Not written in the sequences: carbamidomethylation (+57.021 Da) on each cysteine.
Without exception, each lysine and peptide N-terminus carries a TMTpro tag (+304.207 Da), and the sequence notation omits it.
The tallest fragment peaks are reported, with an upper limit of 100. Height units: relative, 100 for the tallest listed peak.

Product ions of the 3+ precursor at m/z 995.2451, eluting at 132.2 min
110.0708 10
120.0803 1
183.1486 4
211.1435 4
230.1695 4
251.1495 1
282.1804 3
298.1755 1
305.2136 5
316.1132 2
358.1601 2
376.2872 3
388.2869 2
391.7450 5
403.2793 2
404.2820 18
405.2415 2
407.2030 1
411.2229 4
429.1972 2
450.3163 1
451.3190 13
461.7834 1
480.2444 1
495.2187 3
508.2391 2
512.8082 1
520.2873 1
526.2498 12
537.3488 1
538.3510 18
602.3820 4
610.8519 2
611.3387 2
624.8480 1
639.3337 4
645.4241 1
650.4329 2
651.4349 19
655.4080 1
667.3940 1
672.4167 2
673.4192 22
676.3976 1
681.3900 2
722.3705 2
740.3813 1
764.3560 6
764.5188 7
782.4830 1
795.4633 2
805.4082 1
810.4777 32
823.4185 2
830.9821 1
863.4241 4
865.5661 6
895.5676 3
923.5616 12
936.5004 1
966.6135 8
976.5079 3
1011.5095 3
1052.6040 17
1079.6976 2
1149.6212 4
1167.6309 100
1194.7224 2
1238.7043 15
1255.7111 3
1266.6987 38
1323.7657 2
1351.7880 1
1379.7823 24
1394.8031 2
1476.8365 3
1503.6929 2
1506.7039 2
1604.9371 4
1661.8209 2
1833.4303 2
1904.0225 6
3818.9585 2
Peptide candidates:
  VPTAHLEDVLPLAEDITTILSK - 0.99
Mods: only the fixed ones
Precursor mass error: -0.1 ppm
Bonds covered: 20 of 21
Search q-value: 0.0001
From protein: Vitamin D-binding protein (GC, Q3MHN5)
Residues: 243-264
Protein's organism: Bos taurus
Peak annotations:
* 451.3190 = y_1 +K
* 538.3510 = y_2 +S
* 651.4349 = y_3 +L
* 764.5188 = y_4 +I
* 865.5661 = y_5 +T
* 966.6135 = y_6 +T
* 1079.6976 = y_7 +I
* 1194.7224 = y_8 +D
* 1323.7657 = y_9 +E
* 1394.8031 = y_10 +A
* 1604.9371 = y_12 +PL
* 404.2820 = b_1 +V
* 602.3820 = b_3 +PT
* 673.4192 = b_4 +A
* 810.4777 = b_5 +H
* 923.5616 = b_6 +L
* 1052.6040 = b_7 +E
* 1167.6309 = b_8 +D
* 1266.6987 = b_9 +V
* 1379.7823 = b_10 +L
* 1476.8365 = b_11 +P
* 795.4633 = b_12++ +L
* 830.9821 = b_13++ +A
* 655.4080 = b_4-H2O
* 1149.6212 = b_8-H2O
* 624.8480 = b_9-H2O++
* 681.3900 = b_10-H2O++
* 376.2872 = a_1
* 645.4241 = a_4
* 782.4830 = a_5
* 895.5676 = a_6
* 1238.7043 = a_9
* 1351.7880 = a_10
* 183.1486 = internal-LP-CO
* 211.1435 = internal-LP
* 251.1495 = internal-HL
* 282.1804 = internal-PLA
* 316.1132 = internal-AED
* 358.1601 = internal-LED
* 407.2030 = internal-PTAH
* 411.2229 = internal-PLAE
* 429.1972 = internal-LAED
* 495.2187 = internal-HLED
* 520.2873 = internal-PTAHL
* 526.2498 = internal-PLAED
* 639.3337 = internal-PLAEDI
* 110.0708 = imm H
* 305.2136 = cleaved tag

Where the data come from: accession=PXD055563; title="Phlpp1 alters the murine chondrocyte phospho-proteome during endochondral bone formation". The specimen is from Mus musculus. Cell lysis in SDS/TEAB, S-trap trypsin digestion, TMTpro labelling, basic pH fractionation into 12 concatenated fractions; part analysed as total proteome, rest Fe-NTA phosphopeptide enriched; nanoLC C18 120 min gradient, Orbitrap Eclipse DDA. The sample: material: chondrocytes; extract: total protein (unenriched); fraction: 12. Proteins were proteolysed with trypsin.